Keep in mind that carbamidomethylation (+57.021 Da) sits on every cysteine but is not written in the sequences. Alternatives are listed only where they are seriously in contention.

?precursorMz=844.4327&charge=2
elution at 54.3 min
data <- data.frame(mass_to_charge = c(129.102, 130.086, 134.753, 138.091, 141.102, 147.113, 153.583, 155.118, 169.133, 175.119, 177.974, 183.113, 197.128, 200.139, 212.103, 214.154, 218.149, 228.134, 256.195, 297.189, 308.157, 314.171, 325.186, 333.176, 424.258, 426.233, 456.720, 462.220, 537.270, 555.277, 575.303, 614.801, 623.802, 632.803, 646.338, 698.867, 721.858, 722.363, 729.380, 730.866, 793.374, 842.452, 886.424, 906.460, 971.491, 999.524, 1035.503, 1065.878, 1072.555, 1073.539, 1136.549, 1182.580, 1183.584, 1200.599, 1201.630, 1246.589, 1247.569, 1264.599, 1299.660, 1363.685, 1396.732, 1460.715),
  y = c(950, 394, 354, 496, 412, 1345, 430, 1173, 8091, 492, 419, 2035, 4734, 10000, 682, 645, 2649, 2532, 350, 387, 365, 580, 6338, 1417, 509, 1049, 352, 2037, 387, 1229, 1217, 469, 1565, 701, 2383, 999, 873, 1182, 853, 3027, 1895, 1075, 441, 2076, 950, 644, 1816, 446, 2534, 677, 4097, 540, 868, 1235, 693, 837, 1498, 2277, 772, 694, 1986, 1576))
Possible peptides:
#1 NLPVQTELM(+15.99)ALEDAK, probability 99%
Mods: oxidation on M9; Calculated mass: 1686.8498 Da; Share of listed intensity explained: 83%; Bond coverage: 13 of 14
Annotation: y1-18 (129.102); y1-17 (130.086); y1 (147.113); PV-28 internal (169.133); PV internal (197.128); a2 (200.139); y2 (218.149); b2 (228.134); a3 (297.189); b3-17 (308.157); ALE internal (314.171); b3 (325.186); y3 (333.176); b4 (424.258); PVQT internal (426.233); y4 (462.220); PVQTE internal (555.277); y5 (575.303); y11-18^2 (623.802); y11^2 (632.803); y6 (646.338); y13-64^2 (698.867); y13-18^2 (721.858); y13-18^2 isotope (722.363); y7-64 (729.380); y13^2 (730.866); y7 (793.374); y8 (906.460); y9 (1035.503); y10-64 (1072.555); y10 (1136.549); y11-64 (1200.599); y11-18 (1246.589); y11-17 (1247.569); y11 (1264.599); y12 (1363.685); y13-64 (1396.732); y13 (1460.715)

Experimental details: Proteolytic enzyme: trypsin. Instrument and fragmentation method: Q Exactive, HCD.